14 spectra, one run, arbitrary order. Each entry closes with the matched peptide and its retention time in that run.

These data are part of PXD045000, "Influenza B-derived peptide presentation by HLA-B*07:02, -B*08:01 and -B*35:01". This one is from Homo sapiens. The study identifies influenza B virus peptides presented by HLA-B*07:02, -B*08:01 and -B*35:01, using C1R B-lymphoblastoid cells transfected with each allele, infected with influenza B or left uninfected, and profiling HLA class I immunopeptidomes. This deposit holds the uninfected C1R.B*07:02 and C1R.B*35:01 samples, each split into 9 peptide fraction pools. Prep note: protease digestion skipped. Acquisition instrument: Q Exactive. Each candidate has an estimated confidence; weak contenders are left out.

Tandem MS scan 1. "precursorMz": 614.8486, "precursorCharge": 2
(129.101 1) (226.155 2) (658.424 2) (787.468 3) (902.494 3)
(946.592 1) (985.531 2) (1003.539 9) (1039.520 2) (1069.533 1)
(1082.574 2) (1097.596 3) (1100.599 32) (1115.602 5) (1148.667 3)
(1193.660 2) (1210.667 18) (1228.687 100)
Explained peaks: y5 at 658.424 | y6 +E at 787.468 | y7 +D at 902.494 | y8 +T at 1003.539 | y9 +P at 1100.599 | b2 +KP at 226.155 | b9 at 1097.596 | y8-H2O at 985.531 | y9-H2O at 1082.574 | p at 1228.687
ID: KPTDEKLREL, probability 0.99
RT (min): 23.5

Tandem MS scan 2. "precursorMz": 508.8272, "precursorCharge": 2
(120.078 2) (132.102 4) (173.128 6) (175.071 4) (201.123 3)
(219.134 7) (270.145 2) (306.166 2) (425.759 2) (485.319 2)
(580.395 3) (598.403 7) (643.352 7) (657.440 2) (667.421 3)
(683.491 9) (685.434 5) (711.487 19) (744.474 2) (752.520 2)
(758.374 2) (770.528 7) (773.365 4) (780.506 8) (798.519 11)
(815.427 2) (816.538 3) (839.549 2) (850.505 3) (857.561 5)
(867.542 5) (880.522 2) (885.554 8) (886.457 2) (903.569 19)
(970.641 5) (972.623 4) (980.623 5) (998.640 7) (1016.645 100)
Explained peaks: y1 +L at 132.102 | y2 +S at 219.134 | y3 +S at 306.166 | y7 at 816.538 | b2 +TV at 201.123 | b4 +RK at 485.319 | b5 +L at 598.403 | b6 +L at 711.487 | b7 +S at 798.519 | b8 +S at 885.554 | b5-H2O at 580.395 | b7-H2O at 780.506 | b8-H2O at 867.542 | a2 at 173.128 | a6 at 683.491 | a7 at 770.528 | a8 at 857.561 | p at 1016.645
ID: TVRKLLSSL, probability 0.99
RT (min): 35.6

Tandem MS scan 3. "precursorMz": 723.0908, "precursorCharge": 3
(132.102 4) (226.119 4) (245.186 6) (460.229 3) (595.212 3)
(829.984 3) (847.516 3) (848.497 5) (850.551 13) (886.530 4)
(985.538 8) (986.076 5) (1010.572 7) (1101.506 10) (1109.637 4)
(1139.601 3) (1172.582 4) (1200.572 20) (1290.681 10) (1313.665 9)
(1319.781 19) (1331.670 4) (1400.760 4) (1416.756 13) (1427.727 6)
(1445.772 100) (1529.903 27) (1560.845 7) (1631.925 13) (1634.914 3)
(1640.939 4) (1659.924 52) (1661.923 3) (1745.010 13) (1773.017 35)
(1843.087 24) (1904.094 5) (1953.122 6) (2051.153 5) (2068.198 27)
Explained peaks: y7 at 847.516 | y8 +Y at 1010.572 | y9 +V at 1109.637 | y11 +PI at 1319.781 | y14(2+) +EPL at 829.984 | y15(2+) +L at 886.530 | y16 +A at 1843.087 | y17(2+) +Q at 986.076 | y18 +P at 2068.198 | b8 at 848.497 | y14-H2O at 1640.939 | y17-H2O at 1953.122 | y18-NH3 at 2051.153
ID: VPQALEPLPIVYYVGRKPK, probability 0.99
RT (min): 51.9

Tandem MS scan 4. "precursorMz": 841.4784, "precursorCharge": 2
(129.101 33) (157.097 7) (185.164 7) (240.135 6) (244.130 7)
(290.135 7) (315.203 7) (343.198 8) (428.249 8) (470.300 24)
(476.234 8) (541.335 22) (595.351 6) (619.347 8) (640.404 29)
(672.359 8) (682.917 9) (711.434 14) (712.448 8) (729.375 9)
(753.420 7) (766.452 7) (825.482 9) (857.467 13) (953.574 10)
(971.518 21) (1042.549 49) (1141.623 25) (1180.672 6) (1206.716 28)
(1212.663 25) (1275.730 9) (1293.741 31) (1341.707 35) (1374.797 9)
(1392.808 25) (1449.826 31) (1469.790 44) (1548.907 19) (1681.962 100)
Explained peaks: y3 +GVD at 290.135 | y5 +SV at 476.234 | y7 +PV at 672.359 | y8 +G at 729.375 | y9 +K at 857.467 | y10 +N at 971.518 | y11 +A at 1042.549 | y12 +V at 1141.623 | y13 +A at 1212.663 | y14 +E at 1341.707 | y15 +K at 1469.790 | b4 at 470.300 | b5 +A at 541.335 | b6 +V at 640.404 | b7 +A at 711.434 | b8 +N at 825.482 | b9 +K at 953.574 | b12 +GPV at 1206.716 | b13 +S at 1293.741 | b14 +V at 1392.808 | b15 +G at 1449.826 | b16 +V at 1548.907 | b12-NH3(2+) at 595.351 | b13-H2O at 1275.730 | b14-H2O at 1374.797 | b16-NH3(2+) at 766.452 | a2 at 185.164 | internal-VG-CO at 129.101 | internal-VG at 157.097 | internal-SVG at 244.130 | internal-VSVG at 343.198 | internal-KEAV at 428.249
ID: VLKEAVANKGPVSVGVD, probability 0.99
RT (min): 34.1

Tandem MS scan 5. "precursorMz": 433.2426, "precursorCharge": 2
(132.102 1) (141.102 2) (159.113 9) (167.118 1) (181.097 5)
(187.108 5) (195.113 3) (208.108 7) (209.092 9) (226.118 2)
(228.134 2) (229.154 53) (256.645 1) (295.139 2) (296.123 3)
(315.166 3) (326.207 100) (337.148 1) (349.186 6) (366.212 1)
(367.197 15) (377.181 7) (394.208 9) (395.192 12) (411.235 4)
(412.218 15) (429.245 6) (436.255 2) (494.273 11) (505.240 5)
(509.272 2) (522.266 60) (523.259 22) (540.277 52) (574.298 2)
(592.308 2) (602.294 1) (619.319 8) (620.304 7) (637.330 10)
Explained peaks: y1 +L at 132.102 | y2 +P at 229.154 | y3 +P at 326.207 | b2 +QP at 226.118 | b4 +SV at 412.218 | b5 +Q at 540.277 | b6 +P at 637.330 | y4-H2O at 436.255 | b2-H2O at 208.108 | b2-NH3 at 209.092 | b3-H2O at 295.139 | b3-NH3 at 296.123 | b4-H2O at 394.208 | b4-NH3 at 395.192 | b5-H2O at 522.266 | b6-H2O at 619.319 | b6-NH3 at 620.304 | internal-SV-CO at 159.113 | internal-PP-CO at 167.118 | internal-SV at 187.108 | internal-PP at 195.113 | internal-VQ at 228.134 | internal-SVQ at 315.166 | internal-PSVQP at 509.272
ID: QPSVQPPL, probability 0.98
RT (min): 44.1

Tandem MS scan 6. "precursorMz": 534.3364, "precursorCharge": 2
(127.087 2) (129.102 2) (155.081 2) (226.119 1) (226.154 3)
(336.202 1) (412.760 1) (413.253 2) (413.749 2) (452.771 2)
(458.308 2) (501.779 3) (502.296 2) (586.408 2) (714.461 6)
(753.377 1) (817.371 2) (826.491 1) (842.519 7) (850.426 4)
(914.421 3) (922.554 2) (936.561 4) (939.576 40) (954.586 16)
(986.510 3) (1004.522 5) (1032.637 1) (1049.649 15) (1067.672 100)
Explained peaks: y4 at 458.308 | y5 +K at 586.408 | y6 +Q at 714.461 | y7 +Q at 842.519 | y8 +P at 939.576 | b2 +KP at 226.154 | y7-NH3(2+) at 413.253 | y8-NH3 at 922.554 | b3-H2O at 336.202 | p at 1067.672
ID: KPQQKGLRL, probability 0.99
RT (min): 20.2

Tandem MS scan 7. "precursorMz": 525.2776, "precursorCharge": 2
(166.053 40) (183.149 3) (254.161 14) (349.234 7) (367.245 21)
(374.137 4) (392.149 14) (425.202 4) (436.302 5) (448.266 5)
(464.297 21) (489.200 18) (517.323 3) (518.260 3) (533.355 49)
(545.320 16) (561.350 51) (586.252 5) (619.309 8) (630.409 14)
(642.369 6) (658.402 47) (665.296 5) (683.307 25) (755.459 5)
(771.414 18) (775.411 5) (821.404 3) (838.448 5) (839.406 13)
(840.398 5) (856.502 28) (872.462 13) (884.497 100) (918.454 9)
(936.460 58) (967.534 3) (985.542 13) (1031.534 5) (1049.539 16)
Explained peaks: y1 +M[Oxidation] at 166.053 | y3 +PE at 392.149 | y4 +P at 489.200 | y5 +P at 586.252 | y6 +P at 683.307 | y7 +R at 839.406 | y8 +P at 936.460 | b3 +LPR at 367.245 | b4 +P at 464.297 | b5 +P at 561.350 | b6 +P at 658.402 | b7 +P at 755.459 | b8 +E at 884.497 | y3-H2O at 374.137 | y4-CH4SO at 425.202 | y6-CH4SO at 619.309 | y6-H2O at 665.296 | y7-CH4SO at 775.411 | y8-CH4SO at 872.462 | y8-H2O at 918.454 | b3-H2O at 349.234 | a2 at 183.149 | a4 at 436.302 | a5 at 533.355 | a6 at 630.409 | a8 at 856.502 | p at 1049.539 | internal-PR at 254.161 | internal-PRPP at 448.266 | internal-PPPPE at 518.260 | internal-PRPPP at 545.320 | internal-PRPPPP at 642.369
ID: LPRPPPPEM[Oxidation], probability 0.99
RT (min): 28.5

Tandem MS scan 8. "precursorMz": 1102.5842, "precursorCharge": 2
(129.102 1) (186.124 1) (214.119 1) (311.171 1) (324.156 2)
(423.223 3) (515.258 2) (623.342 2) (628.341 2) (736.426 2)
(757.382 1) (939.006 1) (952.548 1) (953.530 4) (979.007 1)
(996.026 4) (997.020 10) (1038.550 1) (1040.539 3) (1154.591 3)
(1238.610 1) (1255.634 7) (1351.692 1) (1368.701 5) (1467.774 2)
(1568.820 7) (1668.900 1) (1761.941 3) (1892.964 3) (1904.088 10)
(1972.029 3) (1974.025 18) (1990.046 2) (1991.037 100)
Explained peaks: y4 at 515.258 | y5 +L at 628.341 | y6 +E at 757.382 | y9 +SPV at 1040.539 | y10 +N at 1154.591 | y11 +T at 1255.634 | y12 +L at 1368.701 | y13 +V at 1467.774 | y14 +T at 1568.820 | y18 at 1991.037 | y18(2+) at 996.026 | b2 +NV at 214.119 | b3 +P at 311.171 | y11-NH3 at 1238.610 | y12-NH3 at 1351.692 | y18-NH3 at 1974.025 | a2 at 186.124 | internal-PPE at 324.156 | internal-VPPE at 423.223 | internal-PPEVTV at 623.342
ID: NVPPEVTVLTNSPVELREPN, probability 0.99
RT (min): 60.1

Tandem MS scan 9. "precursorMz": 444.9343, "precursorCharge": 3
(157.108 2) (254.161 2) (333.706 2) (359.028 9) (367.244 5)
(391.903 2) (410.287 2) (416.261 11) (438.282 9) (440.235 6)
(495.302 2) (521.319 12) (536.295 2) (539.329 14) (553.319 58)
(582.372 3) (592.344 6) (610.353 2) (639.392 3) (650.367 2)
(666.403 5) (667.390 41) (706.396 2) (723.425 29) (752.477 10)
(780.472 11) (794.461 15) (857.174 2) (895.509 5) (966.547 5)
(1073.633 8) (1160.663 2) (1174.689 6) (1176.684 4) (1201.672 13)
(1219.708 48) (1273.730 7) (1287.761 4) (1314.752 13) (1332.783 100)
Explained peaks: y3 +RQL at 416.261 | y4 +H at 553.319 | y5 +L at 666.403 | y5(2+) at 333.706 | y6 +G at 723.425 | y7 +A at 794.461 | y8 +T at 895.509 | y9 +A at 966.547 | y11 +PI at 1176.684 | b2 +RP at 254.161 | b3 +I at 367.244 | b4 +A at 438.282 | b5 +T at 539.329 | b7 +AG at 667.390 | b8 +L at 780.472 | b10 +HR at 1073.633 | y4-NH3 at 536.295 | y6-NH3 at 706.396 | b5-H2O at 521.319 | b7-NH3 at 650.367 | b11-H2O(2+) at 592.344 | a4 at 410.287 | a7 at 639.392 | a8 at 752.477 | p at 1332.783
ID: RPIATAGLHRQL, probability 0.99
RT (min): 24.6

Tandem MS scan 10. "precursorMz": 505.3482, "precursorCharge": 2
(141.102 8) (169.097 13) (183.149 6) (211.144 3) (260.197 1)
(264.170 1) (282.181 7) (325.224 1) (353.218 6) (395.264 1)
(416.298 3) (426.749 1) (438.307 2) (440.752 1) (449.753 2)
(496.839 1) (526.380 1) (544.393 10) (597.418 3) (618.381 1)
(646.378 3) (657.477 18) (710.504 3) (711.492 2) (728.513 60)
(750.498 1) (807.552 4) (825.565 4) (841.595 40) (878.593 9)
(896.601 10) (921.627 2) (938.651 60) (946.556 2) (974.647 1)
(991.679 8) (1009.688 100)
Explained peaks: y2 +KL at 260.197 | y3 +R at 416.298 | y4 +K at 544.393 | y5 +L at 657.477 | y6 +A at 728.513 | y7 +I at 841.595 | y8 +P at 938.651 | b2 +AP at 169.097 | b3 +I at 282.181 | b4 +A at 353.218 | b7 +LKR at 750.498 | b8 +K at 878.593 | y4-H2O at 526.380 | y6-NH3 at 711.492 | y8-NH3 at 921.627 | b3-H2O at 264.170 | a2 at 141.102 | a4 at 325.224 | p-NH3(2+) at 496.839 | p at 1009.688 | internal-PI-CO at 183.149 | internal-PI at 211.144 | internal-PIAL at 395.264
ID: APIALKRKL, probability 0.99
RT (min): 23.6

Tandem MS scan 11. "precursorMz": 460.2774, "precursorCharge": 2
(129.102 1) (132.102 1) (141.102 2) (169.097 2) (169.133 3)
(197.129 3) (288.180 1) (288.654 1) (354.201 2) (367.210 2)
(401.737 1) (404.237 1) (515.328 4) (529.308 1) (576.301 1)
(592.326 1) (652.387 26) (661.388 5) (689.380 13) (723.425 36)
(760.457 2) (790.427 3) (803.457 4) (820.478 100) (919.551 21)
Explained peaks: y1 +L at 132.102 | y4 +RNL at 515.328 | y5 +H at 652.387 | y6 +A at 723.425 | y7 +P at 820.478 | b2 +VP at 197.129 | y7-NH3 at 803.457 | a2 at 169.133 | p at 919.551 | internal-PA-CO at 141.102 | internal-PA at 169.097 | internal-PAHRN at 576.301 | internal-PAHRNL at 689.380
ID: VPAHRNLL, probability 0.99
RT (min): 24.3

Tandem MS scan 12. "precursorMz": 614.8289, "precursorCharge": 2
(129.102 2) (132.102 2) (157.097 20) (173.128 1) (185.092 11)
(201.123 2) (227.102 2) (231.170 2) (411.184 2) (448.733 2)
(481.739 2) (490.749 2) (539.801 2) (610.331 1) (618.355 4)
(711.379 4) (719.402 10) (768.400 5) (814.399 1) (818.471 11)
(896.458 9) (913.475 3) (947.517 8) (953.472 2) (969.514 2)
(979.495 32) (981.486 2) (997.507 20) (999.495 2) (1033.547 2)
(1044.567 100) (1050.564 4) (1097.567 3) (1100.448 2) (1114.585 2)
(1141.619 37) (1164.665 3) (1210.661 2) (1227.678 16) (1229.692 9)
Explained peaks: y1 +L at 132.102 | y2 +V at 231.170 | y6 at 618.355 | y7 +T at 719.402 | y8 +V at 818.471 | y9 +E at 947.517 | y10 +P at 1044.567 | y11 +P at 1141.619 | b2 +SP at 185.092 | b4 +PE at 411.184 | b11 at 1097.567 | b10-H2O(2+) at 490.749 | a2 at 157.097 | internal-VT-CO at 173.128 | internal-VT at 201.123 | internal-PE at 227.102
ID: SPPEVTGRSSVL, probability 0.99
Likely also present: RPLENTGQTVL [z=2] - b5 at 610.331 | b6 at 711.379 | b7 at 768.400 | b8 at 896.458 | b9 at 997.507
RT (min): 34.8

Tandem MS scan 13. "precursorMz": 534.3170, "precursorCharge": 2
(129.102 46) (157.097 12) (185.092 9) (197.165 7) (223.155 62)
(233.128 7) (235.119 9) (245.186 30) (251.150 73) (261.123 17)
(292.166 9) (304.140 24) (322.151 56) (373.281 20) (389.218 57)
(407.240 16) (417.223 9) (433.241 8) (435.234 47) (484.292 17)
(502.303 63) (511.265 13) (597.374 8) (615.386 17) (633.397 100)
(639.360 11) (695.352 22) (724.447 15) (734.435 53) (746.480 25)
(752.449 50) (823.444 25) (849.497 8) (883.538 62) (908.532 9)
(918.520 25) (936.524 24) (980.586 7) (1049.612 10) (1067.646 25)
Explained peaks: y2 +LL at 245.186 | y3 +K at 373.281 | y5 +PY at 633.397 | y6 +I at 746.480 | y7 +H at 883.538 | y8 +P at 980.586 | b2 +SP at 185.092 | b3 +H at 322.151 | b4 +I at 435.234 | b6 +PY at 695.352 | b7 +K at 823.444 | b8 +L at 936.524 | b3-H2O at 304.140 | b4-H2O at 417.223 | b8-H2O at 918.520 | a2 at 157.097 | a4 at 407.240 | a8 at 908.532 | internal-HI-CO at 223.155 | internal-PY-CO at 233.128 | internal-PH at 235.119 | internal-HI at 251.150 | internal-PY at 261.123 | internal-YK at 292.166 | internal-PYK at 389.218 | internal-IPYK at 502.303 | internal-HIPY at 511.265
ID: SPHIPYKLL, probability 0.99
RT (min): 40.5

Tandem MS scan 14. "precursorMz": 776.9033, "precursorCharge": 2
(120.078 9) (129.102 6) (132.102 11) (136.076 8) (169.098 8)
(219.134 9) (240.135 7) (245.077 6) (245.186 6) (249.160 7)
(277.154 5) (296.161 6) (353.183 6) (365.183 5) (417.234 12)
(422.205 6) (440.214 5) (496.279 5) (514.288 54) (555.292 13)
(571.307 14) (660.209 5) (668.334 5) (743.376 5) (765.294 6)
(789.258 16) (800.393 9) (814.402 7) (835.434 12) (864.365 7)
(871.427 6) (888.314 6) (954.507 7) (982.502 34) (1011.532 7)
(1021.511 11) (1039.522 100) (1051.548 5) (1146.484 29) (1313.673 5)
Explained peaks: y1 +L at 132.102 | y2 +S at 219.134 | y4 +PT at 417.234 | y5 +P at 514.288 | y6 +G at 571.307 | y14 at 1313.673 | b2 +AP at 169.098 | b3 +A at 240.135 | b10 at 835.434 | b11 +F at 982.502 | b12 +G at 1039.522 | y5-H2O at 496.279 | b12-H2O at 1021.511 | a11 at 954.507 | a12 at 1011.532 | internal-PPT at 296.161 | internal-APPS at 353.183
ID: APAPPSSGLGFGPPTSL, probability 0.99
RT (min): 67.4